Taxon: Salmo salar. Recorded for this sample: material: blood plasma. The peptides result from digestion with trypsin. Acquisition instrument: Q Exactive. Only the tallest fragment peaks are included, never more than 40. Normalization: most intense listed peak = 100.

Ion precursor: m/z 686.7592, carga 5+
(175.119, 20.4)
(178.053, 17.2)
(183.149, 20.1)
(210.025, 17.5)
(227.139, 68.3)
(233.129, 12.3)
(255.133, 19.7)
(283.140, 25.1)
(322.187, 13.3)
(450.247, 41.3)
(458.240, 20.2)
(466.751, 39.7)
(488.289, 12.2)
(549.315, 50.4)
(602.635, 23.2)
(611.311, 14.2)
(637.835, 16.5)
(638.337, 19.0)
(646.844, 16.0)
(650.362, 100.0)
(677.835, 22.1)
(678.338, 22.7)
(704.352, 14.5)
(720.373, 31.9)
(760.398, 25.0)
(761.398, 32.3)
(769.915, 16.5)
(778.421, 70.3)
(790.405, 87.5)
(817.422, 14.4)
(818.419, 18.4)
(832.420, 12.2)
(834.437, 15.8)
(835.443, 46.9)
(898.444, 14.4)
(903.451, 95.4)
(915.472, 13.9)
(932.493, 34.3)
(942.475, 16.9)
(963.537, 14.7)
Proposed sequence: KVM[Oxidation]IKPYSPMTFVQTDKPIYNPGQTVQFR
Match probability: 0.90
Modified residues: oxidation on M3
Chemical formula: C157H245N39O43S2
Calculated monoisotopic mass: 3428.7625 Da
Precursor error: -0.8 ppm
Matched intensity: 56%
Bond coverage: 13 of 28
Species: Salmo salar
Neutral mass: 3428.760 Da
Peak assignments: 650.362 y5, 778.421 y6, 549.315 y4, 835.443 y7, 450.247 y3, 466.751 y8^2, 932.493 y8, 761.398 y6-NH3, 720.373 b12^2, 283.140 internal PGQ, 175.119 y1, 458.240 y8-NH3^2, 638.337 b11-H2O^2 13C, 818.419 y7-NH3, 769.915 b13^2, 637.835 b11-H2O^2, 646.844 b11^2, 963.537 b8, 611.311 internal PGQTVQ, 915.472 y8-NH3, 322.187 y2, 488.289 b4